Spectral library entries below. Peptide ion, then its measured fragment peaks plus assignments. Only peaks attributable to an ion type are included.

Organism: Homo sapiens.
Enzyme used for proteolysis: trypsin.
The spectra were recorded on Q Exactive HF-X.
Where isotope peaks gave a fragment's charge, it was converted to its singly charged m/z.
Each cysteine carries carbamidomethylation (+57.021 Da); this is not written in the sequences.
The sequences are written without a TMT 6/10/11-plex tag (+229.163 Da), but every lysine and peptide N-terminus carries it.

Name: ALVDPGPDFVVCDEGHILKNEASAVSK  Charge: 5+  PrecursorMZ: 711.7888
- 102.055 (3.3) "imm(E)"
- 110.072 (21.1) "imm(H)"
- 120.081 (24.4) "imm(F)"
- 155.082 (9.0) "internal PG"
- 185.093 (7.7) "internal DP-CO"
- 213.088 (26.3) "internal DP"
- 219.150 (5.3) "internal FV-CO"
- 230.171 (42.1) "cleaved tag"
- 235.108 (4.6) "internal DF-CO"
- 247.145 (4.0) "internal FV"
- 263.104 (6.7) "internal DF"
- 270.109 (8.6) "internal DPG"
- 273.213 (6.2) "a1"
- 301.208 (18.3) "b1"
- 360.157 (15.7) "internal PDF"
- 362.172 (4.0) "internal DFV"
- 367.162 (14.2) "internal DPGP"
- 376.277 (17.6) "y1"
- 386.297 (6.2) "a2"
- 414.293 (29.7) "b2"
- 459.226 (5.3) "internal PDFV"
- 463.309 (25.9) "y2"
- 485.367 (3.4) "a3"
- 513.362 (21.7) "b3"
- 514.234 (2.9) "internal PGPDF"
- 562.378 (10.3) "y3"
- 628.389 (100.0) "b4"
- 633.416 (5.8) "y4"
- 720.448 (12.3) "y5"
- 725.441 (3.3) "b5"
- 764.452 (5.0) "b6-H2O"
- 782.464 (24.6) "b6"
- 791.484 (10.3) "y6"
- 920.529 (2.8) "y7"
- 994.545 (6.0) "b8"
- 1034.572 (6.6) "y8"
- 1391.832 (13.4) "y9"
- 1504.916 (31.2) "y10"
- 1618.000 (17.2) "y11"
- 1755.064 (5.8) "y12"
- 1941.128 (5.7) "y14"
- 2056.150 (5.5) "y15"
- 2216.182 (20.4) "y16"
- 2315.250 (10.7) "y17"
Reliability: 99%

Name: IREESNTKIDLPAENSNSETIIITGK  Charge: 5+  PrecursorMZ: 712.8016
- 102.055 (7.7) "imm(E)"
- 169.098 (2.2) "internal PA"
- 187.145 (4.4) "internal TI-CO"
- 199.072 (2.4) "internal ES-H2O"
- 199.181 (6.8) "internal II-CO"
- 202.083 (4.1) "internal SN"
- 215.140 (5.1) "internal TI"
- 217.083 (3.5) "internal ES"
- 227.176 (3.5) "internal II"
- 230.171 (27.0) "cleaved tag"
- 376.277 (12.6) "y1"
- 433.299 (58.2) "y2"
- 459.314 (3.3) "internal TK"
- 534.347 (61.6) "y3"
- 647.431 (34.0) "y4"
- 757.443 (2.9) "b4"
- 760.515 (13.8) "y5"
- 1416.827 (4.9) "b8"
- 1529.911 (5.5) "b9"
- 1644.938 (100.0) "b10"
- 1741.000 (2.4) "b11-NH3"
- 1758.022 (43.5) "b11"
- 1855.076 (5.8) "b12"
- 1926.112 (21.8) "b13"
- 2027.157 (4.2) "a14"
- 2055.156 (30.6) "b14"
- 2169.199 (33.8) "b15"
- 2228.230 (5.0) "a16"
- 2238.217 (10.9) "b16-H2O"
- 2256.229 (22.2) "b16"
- 2342.277 (3.8) "a17"
- 2353.256 (12.0) "b17-NH3"
- 2370.276 (32.2) "b17"
- 2429.309 (2.8) "a18"
- 2439.291 (22.9) "b18-H2O"
- 2457.306 (23.0) "b18"
- 2558.354 (6.2) "a19"
- 2568.333 (14.0) "b19-H2O"
- 2586.351 (24.9) "b19"
- 2659.396 (3.3) "a20"
- 2669.385 (44.9) "b20-H2O"
- 2687.396 (18.1) "b20"
Reliability: 99%